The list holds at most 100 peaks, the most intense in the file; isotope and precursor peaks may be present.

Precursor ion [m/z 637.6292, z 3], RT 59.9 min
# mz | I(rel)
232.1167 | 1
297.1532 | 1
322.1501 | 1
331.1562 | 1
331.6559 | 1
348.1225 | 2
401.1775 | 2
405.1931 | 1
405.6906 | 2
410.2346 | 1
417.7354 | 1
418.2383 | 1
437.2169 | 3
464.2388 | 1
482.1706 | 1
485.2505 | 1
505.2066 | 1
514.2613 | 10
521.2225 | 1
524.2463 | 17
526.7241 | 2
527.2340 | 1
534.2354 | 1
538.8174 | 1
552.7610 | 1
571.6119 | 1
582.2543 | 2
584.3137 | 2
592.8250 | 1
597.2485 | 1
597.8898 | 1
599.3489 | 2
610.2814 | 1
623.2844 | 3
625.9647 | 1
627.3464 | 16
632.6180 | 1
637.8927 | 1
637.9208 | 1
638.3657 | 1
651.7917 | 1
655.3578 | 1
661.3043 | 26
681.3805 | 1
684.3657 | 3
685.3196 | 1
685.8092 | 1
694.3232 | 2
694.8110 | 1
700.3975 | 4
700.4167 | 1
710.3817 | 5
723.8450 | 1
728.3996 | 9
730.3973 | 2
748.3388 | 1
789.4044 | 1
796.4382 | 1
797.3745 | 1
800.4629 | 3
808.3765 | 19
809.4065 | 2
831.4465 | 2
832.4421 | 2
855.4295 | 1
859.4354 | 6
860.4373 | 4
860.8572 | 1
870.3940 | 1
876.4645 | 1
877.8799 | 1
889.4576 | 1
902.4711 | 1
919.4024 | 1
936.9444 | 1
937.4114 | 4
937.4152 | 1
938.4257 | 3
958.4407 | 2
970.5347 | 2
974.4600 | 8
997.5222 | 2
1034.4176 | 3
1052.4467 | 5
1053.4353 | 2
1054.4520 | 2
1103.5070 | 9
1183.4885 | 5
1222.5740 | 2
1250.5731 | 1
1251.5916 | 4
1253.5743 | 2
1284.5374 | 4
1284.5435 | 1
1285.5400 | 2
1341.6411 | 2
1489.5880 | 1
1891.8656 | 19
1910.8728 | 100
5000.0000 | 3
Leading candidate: REDLLTMDEFHSFDR, probability 0.99
Elemental formula: C82H123N23O28S
Calculated mass: 1909.8629 Da
Bond coverage: 11 of 14
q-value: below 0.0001
Precursor neutral mass: 1909.866 Da
Fragment matches:
y3 437.2169
y4 524.2463
y5 661.3043
y5^2+ 331.1562
y6 808.3765
y7 937.4152
y8 1052.4467
y8^2+ 526.7241
y9 1183.4885
y10 1284.5374
y14^2+ 877.8799
b3 401.1775
b4 514.2613
b5 627.3464
b6 728.3996
b7 859.4354
b8 974.4600
b9 1103.5070
b10 1250.5731
b11^2+ 694.3232
y5-H2O^2+ 322.1501
y7-H2O 919.4024
y8-H2O 1034.4176
b6-H2O 710.3817
b11-H2O^2+ 685.3196
b11-NH3^2+ 685.8092
a5 599.3489
a6 700.3975
a10 1222.5740
precursor 1910.8728
int TMD 348.1225
b7 iso1 860.4373
y10 iso1 1285.5400

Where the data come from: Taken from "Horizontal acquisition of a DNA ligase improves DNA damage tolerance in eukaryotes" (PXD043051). Species of origin: Adineta vaga. Experimental condition: material: whole animal soluble protein extract. Protease: trypsin. The instrument used was timsTOF Pro.